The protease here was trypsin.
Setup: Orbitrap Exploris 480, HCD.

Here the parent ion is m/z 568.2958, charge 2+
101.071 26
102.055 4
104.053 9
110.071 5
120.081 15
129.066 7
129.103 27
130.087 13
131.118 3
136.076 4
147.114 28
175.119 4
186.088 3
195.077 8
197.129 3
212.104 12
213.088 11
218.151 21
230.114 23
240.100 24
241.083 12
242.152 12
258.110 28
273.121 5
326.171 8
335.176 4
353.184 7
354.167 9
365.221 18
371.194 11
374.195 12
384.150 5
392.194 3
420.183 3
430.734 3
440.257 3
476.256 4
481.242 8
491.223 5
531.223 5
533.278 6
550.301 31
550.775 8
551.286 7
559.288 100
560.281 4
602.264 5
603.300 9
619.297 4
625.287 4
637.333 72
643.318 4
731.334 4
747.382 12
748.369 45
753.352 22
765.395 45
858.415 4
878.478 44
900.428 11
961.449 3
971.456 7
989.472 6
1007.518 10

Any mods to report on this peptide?
No, there is none to report.

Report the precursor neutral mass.
Result 1134.577 Da; calc: (m/z − 1.00728) × 2.

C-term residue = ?
Lysine (K).

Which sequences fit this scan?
{"QEIQSGQFAK": "confident"}

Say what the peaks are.
y1 147.114, y2 218.151, y3 365.221, y5 550.301, y6 637.333, y7 765.395, y8 878.478, y9 1007.518, b2 258.110, b3 371.194, b9 989.472, y1-H2O 129.103, y1-NH3 130.087, y4-NH3 476.256, y5-NH3 533.278, y7-H2O 747.382, y7-NH3 748.369, y7-H2O^2+ 374.195, y8-H2O^2+ 430.734, b2-H2O 240.100, b2-NH3 241.083, b3-H2O 353.184, b3-NH3 354.167, b4-H2O 481.242, b7-H2O 753.352, b8-H2O 900.428, b9-H2O 971.456, a1 101.071, a2 230.114, precursor-H2O^2+ 559.288, internal-GQ 186.088, internal-IQ 242.152, internal-QSG 273.121, imm E 102.055, imm F 120.081

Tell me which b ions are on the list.
b2, b3 and b9.

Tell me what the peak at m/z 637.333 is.
The signal at m/z 637.333 corresponds to y6, namely the last 6 residues (SGQFAK), charge 1+.

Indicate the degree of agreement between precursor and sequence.
Error in ppm: +8.9 (calculated m/z 568.2907).